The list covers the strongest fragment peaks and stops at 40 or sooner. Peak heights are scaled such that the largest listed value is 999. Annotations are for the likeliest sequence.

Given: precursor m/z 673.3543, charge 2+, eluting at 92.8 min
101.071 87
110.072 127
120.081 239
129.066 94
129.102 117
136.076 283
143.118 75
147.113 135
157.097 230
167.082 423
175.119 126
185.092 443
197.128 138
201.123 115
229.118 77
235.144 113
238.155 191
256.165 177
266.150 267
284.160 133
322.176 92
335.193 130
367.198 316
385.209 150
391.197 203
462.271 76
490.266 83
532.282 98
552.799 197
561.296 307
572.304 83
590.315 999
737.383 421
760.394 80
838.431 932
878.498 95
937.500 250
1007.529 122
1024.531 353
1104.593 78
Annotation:
590.32 → y6
838.43 → y8
185.09 → int PS
167.08 → int PS-H2O
737.38 → y7
1024.53 → y10
561.30 → y11^2
266.15 → int PSV-H2O
937.50 → y9
120.08 → immonium F
157.10 → int PS-CO
391.20 → b4-H2O
385.21 → int PSVT
197.13 → a2
147.11 → y1
284.16 → int PSV
335.19 → y3
129.10 → y1-H2O
201.12 → int VT
322.18 → b3
101.07 → immonium Q
490.27 → b5-H2O
572.30 → y6-H2O
Assignment: (-17.03)-QIPSVTFPSASTK
Reliability: 99%
Modified residues: cyclisation to pyroglutamate on the N-terminus | Chemical formula: C61H96N14O20 | Mass error: +1.1 ppm | Bonds covered: 8 of 12 | Source protein: Mucin-7 (MUC7, Q8TAX7) | Protein positions: 110-122 | Observed mass: 1344.694 Da

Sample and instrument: The biological source of the sample is Homo sapiens. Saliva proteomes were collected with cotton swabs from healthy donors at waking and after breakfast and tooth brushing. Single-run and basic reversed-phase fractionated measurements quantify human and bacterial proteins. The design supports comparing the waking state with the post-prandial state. The sample: material: saliva; clinical group: healthy; fraction: 1. The spectra were recorded with HCD fragmentation.